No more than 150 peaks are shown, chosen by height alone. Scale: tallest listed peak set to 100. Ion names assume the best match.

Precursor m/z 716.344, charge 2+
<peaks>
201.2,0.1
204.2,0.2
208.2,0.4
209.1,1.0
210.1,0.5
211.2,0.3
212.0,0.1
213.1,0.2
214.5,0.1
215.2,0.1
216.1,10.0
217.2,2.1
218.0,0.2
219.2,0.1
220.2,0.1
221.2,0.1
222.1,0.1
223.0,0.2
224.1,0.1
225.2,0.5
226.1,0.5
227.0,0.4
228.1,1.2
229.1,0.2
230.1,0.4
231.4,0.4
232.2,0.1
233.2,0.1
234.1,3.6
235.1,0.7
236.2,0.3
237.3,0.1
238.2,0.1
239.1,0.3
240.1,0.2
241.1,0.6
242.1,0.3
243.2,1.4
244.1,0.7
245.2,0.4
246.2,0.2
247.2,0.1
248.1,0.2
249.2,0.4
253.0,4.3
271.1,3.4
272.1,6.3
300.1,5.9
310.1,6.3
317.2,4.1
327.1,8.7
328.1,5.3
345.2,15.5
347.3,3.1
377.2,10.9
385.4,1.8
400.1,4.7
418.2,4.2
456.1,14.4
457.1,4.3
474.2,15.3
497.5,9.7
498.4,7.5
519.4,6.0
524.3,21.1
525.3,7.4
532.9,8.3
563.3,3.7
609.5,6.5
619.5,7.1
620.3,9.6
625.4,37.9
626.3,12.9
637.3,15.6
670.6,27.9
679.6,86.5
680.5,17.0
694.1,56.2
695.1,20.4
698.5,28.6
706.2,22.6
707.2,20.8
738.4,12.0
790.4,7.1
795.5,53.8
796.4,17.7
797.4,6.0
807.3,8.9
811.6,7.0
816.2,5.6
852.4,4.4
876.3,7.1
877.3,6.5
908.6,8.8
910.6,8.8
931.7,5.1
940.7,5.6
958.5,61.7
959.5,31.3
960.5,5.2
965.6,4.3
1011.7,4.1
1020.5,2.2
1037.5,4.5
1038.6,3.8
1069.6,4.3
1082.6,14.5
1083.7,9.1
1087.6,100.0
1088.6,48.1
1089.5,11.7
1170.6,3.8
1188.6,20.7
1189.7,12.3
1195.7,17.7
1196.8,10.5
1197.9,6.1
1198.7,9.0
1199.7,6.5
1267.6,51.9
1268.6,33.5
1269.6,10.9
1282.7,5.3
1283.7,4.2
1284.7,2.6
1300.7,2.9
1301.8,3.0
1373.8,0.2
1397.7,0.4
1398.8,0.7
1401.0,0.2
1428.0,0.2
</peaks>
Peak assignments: 377.2 y3; 524.3 y4; 625.4 y5; 738.4 y6; 795.5 y7; 958.5 y8; 1087.6 y9; 1188.6 y10; 345.2 b2; 474.2 b3; 637.3 b4; 807.3 b6; 908.6 b7; 1069.6 y9-H2O; 1170.6 y10-H2O; 327.1 b2-H2O; 456.1 b3-H2O; 620.3 b4-NH3; 1037.5 b8-H2O; 1267.6 b10-H2O; 216.1 a1; 317.2 a2; 457.1 b3-H2O isotope; 525.3 y4 isotope; 626.3 y5 isotope; 796.4 y7 isotope; 959.5 y8 isotope; 1088.6 y9 isotope; 1189.7 y10 isotope; 1268.6 b10-H2O isotope
Top hit: (cam)-WTEYGLTFTEK
Est. probability: 85%
Alternative assignments: other 15%
Elemental formula: C67H94N14O21
Calculated mass: 1430.6718 Da
Intensity explained: 53%
Backbone bonds with an ion: 8 of 10
Measured neutral mass: 1430.673 Da
Residues whose order the peaks leave open: T9-K11

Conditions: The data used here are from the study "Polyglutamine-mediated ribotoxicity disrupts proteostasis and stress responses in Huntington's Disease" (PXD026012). The study's record names Homo sapiens and Mus musculus. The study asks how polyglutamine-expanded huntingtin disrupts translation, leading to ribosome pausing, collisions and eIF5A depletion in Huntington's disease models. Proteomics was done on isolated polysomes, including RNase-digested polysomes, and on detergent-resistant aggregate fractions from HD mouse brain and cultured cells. Experimental condition: method: CID, ion trap MS/MS peak list (MaxQuant). The sample was digested using trypsin. MS2 resolution: low (0.5 m/z tolerance).